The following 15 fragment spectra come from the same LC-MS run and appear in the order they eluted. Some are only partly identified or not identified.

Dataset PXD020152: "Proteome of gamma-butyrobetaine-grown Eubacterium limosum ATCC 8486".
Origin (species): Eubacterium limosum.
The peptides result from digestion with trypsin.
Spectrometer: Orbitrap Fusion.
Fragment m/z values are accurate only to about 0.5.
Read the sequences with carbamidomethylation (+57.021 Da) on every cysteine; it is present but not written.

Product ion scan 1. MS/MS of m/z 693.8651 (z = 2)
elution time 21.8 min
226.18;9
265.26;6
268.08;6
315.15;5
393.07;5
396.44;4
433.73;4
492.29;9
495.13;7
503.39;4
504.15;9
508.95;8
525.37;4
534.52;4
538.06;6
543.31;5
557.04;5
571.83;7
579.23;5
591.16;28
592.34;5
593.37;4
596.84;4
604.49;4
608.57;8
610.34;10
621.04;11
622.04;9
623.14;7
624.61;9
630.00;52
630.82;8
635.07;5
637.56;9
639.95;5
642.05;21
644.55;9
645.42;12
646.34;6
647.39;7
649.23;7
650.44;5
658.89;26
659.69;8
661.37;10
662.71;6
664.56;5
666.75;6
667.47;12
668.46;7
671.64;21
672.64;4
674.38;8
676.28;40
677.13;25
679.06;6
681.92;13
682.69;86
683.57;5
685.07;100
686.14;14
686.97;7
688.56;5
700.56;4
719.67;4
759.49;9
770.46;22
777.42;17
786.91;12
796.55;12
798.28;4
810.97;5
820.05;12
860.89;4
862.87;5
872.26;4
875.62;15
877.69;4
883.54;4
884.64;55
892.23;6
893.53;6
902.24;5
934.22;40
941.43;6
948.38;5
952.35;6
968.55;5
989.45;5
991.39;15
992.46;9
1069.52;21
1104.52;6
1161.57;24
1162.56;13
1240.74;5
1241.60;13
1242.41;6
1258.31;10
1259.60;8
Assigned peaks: none made
Possible identities: none found

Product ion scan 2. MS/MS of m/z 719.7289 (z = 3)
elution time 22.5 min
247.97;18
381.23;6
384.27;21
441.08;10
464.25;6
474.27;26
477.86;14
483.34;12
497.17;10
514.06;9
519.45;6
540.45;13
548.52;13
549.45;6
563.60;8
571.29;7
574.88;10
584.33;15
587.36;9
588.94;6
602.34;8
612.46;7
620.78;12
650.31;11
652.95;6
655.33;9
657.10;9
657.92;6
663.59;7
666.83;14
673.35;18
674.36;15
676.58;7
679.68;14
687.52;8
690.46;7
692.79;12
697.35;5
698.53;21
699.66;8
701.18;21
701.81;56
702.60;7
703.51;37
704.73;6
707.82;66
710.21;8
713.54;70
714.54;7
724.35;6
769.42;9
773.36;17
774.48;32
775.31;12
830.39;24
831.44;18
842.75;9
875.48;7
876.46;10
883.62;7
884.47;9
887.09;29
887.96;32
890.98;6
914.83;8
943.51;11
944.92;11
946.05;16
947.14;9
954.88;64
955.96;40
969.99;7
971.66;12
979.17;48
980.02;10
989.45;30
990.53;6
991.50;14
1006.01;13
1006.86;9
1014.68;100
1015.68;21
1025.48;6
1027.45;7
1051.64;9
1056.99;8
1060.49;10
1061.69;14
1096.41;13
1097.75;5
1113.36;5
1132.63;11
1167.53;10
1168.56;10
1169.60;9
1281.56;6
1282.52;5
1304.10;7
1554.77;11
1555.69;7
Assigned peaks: none made
Possible identities: unidentified

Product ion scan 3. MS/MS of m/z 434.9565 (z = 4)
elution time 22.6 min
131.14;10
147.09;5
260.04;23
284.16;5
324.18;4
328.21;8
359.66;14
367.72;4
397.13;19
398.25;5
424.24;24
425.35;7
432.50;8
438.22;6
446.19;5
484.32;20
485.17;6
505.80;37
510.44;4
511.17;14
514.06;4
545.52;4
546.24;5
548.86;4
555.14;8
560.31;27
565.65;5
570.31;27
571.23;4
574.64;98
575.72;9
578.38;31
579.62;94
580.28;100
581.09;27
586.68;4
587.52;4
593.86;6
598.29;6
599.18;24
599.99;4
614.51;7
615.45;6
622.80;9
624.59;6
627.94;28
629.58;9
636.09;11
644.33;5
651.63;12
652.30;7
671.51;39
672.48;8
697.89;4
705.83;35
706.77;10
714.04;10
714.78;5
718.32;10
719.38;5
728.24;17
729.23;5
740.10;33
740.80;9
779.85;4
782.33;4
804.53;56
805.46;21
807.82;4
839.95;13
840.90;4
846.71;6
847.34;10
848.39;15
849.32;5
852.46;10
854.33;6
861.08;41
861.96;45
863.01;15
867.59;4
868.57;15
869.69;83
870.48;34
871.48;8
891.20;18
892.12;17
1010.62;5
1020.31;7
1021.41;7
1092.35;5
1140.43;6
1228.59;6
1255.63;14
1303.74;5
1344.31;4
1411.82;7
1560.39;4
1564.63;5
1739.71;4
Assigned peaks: none made
Possible identities: none found

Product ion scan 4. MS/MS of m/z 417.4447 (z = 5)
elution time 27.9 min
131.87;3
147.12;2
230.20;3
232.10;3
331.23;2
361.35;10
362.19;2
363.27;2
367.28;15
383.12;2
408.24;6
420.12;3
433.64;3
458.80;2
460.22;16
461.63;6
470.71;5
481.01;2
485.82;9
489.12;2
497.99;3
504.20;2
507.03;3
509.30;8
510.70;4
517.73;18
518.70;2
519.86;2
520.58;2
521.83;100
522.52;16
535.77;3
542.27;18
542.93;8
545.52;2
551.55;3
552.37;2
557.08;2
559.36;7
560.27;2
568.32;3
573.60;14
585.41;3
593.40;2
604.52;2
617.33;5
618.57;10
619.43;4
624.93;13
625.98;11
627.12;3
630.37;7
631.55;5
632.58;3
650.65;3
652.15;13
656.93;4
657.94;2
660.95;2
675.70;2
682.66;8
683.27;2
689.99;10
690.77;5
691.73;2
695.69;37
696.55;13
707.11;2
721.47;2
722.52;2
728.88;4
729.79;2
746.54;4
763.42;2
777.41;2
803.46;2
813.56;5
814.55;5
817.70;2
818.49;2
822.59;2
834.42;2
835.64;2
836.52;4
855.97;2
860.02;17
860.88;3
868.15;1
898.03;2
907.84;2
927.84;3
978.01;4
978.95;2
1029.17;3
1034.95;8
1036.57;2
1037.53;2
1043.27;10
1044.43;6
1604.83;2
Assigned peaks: none made
Possible identities: no reliable match

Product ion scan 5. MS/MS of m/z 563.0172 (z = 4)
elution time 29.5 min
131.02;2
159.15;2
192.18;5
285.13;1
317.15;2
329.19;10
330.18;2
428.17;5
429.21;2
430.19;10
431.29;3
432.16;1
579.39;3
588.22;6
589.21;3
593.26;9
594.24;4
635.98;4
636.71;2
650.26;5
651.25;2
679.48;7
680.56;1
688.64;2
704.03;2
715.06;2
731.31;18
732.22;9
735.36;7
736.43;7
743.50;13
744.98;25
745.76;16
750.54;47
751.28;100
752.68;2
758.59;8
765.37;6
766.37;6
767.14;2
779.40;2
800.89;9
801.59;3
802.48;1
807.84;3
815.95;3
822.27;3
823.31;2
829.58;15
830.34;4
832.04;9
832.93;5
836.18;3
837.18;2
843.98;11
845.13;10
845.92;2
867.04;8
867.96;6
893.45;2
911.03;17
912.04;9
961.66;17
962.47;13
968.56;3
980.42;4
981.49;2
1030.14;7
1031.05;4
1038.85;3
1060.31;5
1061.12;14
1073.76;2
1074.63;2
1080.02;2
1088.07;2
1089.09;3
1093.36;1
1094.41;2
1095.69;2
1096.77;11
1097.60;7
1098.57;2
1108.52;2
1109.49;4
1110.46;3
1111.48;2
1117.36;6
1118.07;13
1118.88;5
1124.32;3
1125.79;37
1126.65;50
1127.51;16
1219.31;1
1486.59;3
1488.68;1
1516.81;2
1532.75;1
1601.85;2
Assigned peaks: none made
Possible identities: unidentified

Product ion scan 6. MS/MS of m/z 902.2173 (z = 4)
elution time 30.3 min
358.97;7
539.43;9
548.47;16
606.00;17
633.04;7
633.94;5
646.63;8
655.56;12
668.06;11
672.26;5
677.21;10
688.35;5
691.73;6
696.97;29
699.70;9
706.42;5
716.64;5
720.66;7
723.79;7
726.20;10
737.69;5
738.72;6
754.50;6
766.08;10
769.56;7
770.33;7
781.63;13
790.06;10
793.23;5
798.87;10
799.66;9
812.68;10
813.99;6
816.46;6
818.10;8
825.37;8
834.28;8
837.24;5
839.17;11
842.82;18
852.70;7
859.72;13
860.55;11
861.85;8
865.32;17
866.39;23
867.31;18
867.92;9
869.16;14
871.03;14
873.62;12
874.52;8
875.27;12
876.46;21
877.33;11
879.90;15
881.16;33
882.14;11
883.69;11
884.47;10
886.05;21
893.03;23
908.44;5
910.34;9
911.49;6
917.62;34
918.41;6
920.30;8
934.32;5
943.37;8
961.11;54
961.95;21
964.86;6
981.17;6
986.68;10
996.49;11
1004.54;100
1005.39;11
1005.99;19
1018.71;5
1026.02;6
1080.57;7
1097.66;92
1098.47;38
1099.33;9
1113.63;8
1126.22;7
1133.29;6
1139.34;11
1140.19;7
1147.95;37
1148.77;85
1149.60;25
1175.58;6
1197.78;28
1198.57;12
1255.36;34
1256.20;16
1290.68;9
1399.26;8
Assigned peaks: none made
Possible identities: unknown

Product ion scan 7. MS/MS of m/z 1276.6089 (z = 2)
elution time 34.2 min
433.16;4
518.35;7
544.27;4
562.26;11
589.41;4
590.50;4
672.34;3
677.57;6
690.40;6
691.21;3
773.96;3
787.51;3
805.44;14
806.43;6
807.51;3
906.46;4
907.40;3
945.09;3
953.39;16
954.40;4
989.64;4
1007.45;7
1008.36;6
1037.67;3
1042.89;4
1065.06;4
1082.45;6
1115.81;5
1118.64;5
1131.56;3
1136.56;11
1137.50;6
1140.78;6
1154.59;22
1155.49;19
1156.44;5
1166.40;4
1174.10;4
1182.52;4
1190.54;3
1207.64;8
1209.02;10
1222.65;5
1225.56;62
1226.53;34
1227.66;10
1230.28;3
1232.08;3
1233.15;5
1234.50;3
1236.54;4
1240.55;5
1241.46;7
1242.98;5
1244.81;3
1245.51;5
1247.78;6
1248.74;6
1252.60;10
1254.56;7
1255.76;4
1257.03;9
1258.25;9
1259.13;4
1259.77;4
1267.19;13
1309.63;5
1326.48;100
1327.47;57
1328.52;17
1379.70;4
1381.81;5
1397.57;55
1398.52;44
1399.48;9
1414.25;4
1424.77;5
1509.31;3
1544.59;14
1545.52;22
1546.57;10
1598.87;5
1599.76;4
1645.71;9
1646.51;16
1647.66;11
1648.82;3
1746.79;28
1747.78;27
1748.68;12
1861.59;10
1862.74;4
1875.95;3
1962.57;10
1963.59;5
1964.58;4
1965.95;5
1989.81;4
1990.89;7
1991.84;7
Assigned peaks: none made
Possible identities: no reliable match

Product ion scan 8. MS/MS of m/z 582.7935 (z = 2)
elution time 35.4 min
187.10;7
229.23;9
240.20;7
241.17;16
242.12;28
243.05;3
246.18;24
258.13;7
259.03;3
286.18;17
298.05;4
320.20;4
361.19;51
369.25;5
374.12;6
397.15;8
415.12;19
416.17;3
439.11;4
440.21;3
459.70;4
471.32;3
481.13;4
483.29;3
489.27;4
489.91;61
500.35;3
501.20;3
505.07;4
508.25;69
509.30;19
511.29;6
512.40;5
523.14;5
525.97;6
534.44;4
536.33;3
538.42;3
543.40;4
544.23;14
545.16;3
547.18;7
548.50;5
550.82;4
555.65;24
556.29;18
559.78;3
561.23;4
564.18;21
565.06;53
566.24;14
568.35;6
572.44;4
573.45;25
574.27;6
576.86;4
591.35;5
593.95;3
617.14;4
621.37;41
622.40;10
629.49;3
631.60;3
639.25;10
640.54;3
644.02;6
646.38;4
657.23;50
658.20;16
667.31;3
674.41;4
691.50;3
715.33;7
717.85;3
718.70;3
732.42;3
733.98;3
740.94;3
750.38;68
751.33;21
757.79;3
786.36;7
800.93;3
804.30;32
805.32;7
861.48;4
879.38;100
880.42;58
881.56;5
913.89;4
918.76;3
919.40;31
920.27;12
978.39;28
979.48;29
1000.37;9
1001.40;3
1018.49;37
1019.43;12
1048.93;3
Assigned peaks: none made
Possible identities: unidentified

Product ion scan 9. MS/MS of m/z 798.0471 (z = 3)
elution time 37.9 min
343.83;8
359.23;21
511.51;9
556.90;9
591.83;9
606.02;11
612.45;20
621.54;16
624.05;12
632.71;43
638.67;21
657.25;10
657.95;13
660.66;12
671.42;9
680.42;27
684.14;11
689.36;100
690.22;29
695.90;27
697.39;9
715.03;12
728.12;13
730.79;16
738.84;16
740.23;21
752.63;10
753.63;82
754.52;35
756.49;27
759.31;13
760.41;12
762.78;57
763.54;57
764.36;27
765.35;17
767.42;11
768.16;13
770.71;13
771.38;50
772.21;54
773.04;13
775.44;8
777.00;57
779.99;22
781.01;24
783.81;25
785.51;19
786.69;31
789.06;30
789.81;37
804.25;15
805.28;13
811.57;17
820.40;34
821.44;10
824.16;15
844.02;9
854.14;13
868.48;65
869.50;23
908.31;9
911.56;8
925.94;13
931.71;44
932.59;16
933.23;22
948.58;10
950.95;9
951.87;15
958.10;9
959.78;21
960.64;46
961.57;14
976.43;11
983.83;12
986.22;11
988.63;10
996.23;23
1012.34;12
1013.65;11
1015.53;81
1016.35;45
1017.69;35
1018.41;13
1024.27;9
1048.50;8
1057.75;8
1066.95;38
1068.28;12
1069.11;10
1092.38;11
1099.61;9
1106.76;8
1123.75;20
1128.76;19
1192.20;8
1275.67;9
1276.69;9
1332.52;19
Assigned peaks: none made
Possible identities: unassigned

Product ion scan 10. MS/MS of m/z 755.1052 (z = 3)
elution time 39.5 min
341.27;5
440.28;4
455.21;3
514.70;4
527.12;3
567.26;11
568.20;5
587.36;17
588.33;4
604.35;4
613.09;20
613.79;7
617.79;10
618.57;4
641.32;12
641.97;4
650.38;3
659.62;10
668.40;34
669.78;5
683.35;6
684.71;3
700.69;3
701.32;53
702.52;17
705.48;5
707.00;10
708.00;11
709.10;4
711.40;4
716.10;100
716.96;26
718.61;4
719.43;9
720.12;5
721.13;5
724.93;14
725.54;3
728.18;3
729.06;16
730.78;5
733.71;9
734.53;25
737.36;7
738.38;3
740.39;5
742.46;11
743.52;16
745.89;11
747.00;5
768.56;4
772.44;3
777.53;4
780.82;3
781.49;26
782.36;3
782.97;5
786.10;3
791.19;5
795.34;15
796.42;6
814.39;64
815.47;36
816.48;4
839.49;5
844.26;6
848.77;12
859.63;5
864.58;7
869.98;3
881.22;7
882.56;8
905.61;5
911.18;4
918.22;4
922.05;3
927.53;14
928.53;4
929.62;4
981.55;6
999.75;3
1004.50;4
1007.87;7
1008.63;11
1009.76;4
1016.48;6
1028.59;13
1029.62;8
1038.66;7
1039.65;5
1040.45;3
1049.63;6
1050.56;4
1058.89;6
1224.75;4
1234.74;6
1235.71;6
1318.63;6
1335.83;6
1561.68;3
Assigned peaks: none made
Possible identities: no peptide assigned

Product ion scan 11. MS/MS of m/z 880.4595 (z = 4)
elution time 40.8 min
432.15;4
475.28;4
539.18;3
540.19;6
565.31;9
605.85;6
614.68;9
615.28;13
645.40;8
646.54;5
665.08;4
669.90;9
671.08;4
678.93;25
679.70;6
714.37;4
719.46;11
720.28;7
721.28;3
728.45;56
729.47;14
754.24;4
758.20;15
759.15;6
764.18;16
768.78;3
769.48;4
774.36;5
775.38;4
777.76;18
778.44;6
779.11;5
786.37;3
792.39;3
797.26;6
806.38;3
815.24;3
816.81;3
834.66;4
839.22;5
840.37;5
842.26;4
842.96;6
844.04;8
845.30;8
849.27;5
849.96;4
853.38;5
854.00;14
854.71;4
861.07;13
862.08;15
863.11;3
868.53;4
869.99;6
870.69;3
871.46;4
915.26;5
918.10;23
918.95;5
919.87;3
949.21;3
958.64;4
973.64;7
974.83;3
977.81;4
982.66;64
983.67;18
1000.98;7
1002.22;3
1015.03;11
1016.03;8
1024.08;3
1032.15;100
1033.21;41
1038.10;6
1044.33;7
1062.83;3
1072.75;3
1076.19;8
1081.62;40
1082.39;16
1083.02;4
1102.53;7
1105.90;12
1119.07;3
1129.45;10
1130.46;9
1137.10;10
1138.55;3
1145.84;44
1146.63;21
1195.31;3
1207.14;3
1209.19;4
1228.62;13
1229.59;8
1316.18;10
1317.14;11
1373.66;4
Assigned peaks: none made
Possible identities: no peptide assigned

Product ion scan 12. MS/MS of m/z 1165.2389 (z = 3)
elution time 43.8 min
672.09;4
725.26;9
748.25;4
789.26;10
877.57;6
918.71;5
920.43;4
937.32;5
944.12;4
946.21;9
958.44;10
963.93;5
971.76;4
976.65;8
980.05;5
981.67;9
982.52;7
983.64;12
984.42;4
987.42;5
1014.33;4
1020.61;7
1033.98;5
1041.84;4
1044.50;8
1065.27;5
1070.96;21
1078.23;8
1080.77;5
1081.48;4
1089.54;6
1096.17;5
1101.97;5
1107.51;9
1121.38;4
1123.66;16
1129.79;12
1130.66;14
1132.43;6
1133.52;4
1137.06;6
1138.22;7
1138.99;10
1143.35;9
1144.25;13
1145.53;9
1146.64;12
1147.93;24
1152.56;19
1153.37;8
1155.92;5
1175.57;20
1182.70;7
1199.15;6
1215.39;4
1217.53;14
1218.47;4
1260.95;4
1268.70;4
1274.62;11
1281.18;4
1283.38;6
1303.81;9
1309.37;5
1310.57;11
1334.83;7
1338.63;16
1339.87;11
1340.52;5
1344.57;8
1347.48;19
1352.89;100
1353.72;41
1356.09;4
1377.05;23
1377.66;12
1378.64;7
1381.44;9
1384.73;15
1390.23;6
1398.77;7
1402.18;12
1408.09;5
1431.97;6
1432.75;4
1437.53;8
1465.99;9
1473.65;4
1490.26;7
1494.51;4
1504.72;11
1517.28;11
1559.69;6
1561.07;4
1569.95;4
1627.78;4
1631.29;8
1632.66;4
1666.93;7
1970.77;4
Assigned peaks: none made
Possible identities: none found

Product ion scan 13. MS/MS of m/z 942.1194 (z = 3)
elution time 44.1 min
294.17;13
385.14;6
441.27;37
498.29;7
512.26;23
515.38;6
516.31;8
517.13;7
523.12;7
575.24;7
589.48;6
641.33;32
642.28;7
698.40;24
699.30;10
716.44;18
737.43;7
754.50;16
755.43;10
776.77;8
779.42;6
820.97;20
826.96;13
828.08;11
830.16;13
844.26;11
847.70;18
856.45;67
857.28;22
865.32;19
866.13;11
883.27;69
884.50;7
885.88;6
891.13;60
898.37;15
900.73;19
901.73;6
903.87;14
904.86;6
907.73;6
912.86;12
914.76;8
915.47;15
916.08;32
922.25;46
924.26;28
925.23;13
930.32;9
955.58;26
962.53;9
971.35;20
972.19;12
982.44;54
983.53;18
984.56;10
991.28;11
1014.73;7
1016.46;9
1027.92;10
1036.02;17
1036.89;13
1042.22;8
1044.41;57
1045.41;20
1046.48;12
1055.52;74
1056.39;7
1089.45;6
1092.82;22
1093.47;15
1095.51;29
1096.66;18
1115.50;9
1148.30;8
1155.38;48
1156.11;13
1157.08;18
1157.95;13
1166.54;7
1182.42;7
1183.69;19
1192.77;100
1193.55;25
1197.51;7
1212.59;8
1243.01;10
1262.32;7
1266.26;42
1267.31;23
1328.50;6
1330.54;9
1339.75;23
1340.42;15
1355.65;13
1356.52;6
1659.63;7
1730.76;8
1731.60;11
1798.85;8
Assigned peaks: none made
Possible identities: unidentified

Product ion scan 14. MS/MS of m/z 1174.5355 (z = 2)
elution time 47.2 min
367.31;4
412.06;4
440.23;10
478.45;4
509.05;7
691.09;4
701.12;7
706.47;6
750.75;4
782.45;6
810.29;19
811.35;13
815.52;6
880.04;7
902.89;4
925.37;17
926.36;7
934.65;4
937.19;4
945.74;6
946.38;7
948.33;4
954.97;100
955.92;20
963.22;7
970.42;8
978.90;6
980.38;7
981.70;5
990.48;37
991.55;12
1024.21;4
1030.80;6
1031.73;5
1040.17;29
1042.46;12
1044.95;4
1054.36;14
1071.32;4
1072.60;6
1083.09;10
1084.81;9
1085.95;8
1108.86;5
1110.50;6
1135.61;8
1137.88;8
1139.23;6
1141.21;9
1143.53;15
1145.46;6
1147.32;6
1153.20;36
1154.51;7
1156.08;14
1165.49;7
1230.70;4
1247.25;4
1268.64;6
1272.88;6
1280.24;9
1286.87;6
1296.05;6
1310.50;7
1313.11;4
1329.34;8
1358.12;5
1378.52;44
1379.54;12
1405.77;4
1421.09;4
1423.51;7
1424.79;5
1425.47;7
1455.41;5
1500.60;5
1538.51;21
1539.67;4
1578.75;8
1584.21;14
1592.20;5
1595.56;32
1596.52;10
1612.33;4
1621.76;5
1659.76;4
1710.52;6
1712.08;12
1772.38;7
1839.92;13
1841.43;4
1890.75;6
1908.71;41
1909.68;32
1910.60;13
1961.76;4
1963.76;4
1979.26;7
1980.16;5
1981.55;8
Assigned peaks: none made
Possible identities: no confident match

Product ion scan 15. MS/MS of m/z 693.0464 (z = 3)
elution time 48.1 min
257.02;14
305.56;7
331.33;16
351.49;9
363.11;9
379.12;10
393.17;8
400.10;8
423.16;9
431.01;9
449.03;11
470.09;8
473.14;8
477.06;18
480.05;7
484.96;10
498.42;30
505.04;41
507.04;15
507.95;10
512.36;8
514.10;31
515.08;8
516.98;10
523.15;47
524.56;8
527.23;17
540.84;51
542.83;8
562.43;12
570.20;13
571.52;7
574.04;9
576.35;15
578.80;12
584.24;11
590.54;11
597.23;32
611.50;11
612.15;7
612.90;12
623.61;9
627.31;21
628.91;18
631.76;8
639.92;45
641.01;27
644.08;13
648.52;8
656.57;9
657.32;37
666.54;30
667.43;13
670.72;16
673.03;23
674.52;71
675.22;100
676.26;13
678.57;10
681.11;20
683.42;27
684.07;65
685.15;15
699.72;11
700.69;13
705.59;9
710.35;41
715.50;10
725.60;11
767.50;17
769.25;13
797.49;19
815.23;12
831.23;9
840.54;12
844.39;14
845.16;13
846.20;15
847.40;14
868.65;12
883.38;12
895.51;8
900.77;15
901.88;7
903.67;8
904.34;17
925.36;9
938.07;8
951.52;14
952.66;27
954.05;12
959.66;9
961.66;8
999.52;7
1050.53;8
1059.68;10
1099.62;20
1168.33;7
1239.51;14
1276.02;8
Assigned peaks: none made
Possible identities: unidentified